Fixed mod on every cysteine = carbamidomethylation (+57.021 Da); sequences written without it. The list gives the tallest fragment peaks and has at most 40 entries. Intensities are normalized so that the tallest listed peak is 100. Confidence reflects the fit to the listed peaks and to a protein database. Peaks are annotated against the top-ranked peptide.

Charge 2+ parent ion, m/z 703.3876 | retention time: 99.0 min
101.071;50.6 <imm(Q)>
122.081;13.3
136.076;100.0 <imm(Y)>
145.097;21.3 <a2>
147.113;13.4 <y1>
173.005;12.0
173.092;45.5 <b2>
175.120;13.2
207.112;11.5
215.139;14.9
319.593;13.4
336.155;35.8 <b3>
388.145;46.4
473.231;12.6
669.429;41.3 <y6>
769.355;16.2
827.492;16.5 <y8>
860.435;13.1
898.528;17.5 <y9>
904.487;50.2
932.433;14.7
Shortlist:
#1 TAYATASAPIAQLK, 0.90
Modified residues: none | Chemical formula: C63H104N16O20 | Precursor error: -0.4 ppm | Matched intensity: 60% | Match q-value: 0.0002

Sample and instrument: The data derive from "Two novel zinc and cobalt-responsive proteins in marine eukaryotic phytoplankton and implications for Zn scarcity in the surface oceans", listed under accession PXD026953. Conditions of this sample: organism: Thalassiosira pseudonana; strain: CCMP1335; material: whole cells; treatment: zinc added (no cobalt); time: log phase; medium: EDTA-buffered trace metal seawater medium. Digest: trypsin. These spectra were measured on Q Exactive.